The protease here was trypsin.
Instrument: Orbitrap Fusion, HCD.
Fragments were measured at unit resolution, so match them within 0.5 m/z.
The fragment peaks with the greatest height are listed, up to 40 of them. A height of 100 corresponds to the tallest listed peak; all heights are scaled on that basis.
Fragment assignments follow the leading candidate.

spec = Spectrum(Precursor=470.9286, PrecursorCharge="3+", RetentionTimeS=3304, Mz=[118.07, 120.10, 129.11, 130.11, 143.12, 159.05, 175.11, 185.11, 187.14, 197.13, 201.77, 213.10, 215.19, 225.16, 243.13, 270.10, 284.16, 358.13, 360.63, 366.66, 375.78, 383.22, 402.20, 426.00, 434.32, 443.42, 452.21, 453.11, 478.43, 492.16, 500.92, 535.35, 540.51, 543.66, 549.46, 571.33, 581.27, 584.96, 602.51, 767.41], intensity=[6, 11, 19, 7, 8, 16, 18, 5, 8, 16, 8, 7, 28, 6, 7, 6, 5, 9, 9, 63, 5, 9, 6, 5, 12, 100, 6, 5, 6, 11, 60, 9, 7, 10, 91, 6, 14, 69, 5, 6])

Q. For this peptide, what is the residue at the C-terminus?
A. R = arginine.

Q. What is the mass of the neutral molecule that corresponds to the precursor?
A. A neutral mass of 1409.764 Da follows from (m/z − 1.00728) × 3.

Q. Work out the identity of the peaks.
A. 175.11 [y1+], 201.77 [y3++], 215.19 [a2+], 225.16 [b2-H2O+], 243.13 [b2+], 358.13 [y6++], 366.66 [y10+++], 383.22 [a4+], 402.20 [y3+], 434.32 [y8-H2O++], 443.42 [y8++], 500.92 [y9++], 549.46 [y10++], 584.96 [y11++], 602.51 [y5+]

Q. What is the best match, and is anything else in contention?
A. EIAPDGLIAEARR
ID confidence: secure, 99%

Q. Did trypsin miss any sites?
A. The count is 1, after R12.

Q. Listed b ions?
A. b2.

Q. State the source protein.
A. Aldose 1-epimerase family protein (HLV41_07755, A0A7Y7QUJ3, Sphingomonas sanguinis), residues 176 to 188; it is shared, with other genes numbering 4.

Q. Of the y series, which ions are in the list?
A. y1, y3, y5, y6, y8, y9, y10 and y11.